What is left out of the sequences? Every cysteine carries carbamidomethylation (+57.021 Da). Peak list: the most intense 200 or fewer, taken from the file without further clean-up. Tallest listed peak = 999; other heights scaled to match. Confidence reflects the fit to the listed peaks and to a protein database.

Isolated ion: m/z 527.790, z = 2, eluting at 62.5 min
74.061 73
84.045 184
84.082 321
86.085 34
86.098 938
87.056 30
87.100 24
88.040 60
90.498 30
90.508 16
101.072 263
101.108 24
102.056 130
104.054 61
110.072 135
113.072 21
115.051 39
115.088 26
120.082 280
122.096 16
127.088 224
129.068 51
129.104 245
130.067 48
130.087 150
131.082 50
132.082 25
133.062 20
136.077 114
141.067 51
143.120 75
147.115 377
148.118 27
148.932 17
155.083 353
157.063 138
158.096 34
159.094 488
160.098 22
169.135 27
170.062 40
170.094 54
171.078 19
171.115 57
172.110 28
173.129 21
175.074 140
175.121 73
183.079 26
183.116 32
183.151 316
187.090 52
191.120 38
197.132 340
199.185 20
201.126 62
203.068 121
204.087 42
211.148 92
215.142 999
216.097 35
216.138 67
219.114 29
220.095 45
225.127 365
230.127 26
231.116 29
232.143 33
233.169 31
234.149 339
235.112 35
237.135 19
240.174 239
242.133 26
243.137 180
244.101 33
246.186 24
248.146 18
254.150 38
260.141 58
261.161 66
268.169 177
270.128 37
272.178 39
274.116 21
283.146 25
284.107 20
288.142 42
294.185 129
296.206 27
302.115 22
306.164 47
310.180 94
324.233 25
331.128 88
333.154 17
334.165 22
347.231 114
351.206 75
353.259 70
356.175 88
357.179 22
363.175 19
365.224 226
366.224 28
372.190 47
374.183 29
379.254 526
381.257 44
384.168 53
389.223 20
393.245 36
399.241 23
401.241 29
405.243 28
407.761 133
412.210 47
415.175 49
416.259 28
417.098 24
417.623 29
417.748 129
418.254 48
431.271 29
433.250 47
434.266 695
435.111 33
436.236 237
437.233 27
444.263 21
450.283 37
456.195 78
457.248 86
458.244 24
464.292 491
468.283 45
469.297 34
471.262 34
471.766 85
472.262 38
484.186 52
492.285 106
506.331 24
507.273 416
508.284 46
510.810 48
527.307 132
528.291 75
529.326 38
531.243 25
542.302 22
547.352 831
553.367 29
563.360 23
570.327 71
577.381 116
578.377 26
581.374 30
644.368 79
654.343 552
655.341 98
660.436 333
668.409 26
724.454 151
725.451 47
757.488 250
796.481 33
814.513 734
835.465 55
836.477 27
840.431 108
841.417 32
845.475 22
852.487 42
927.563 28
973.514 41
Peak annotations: imm(Q-NH3) (84.045), imm(K-NH3) (84.082), imm(L/I) (86.098), imm(L/I) 13C (87.100), imm(D) (88.040), imm(Q) (101.072), imm(K) (101.108), imm(F) (120.082), y1-H2O (129.104), y1-NH3 (130.087), y1 (147.115), y1 13C (148.118), a2 (175.074), b2 (203.068), y2 (294.185), b3 (331.128), y3 (365.224), y3 13C (366.224), y4 (464.292), y5 (577.381), y6 (724.454), y6 13C (725.451)
Putative IDs:
- SDQFLVAFK (prob. 95%)
Molecular formula: C50H75N11O14
Theoretical neutral mass: 1053.5495 Da
Intensity explained: 23%
Protein's organism: Homo sapiens
Cleavage: one end was not made by the enzyme
Order not shown by the fragments: S1-D2

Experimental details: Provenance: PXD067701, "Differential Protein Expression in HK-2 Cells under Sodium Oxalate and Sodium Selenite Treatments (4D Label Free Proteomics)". This one is from Homo sapiens. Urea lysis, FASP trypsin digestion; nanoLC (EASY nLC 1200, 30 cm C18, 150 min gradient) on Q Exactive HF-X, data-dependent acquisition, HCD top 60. Recorded for this sample: strain: HK-2; material: cells; treatment: sodium oxalate. The digest was prepared with trypsin. Acquired with HCD fragmentation.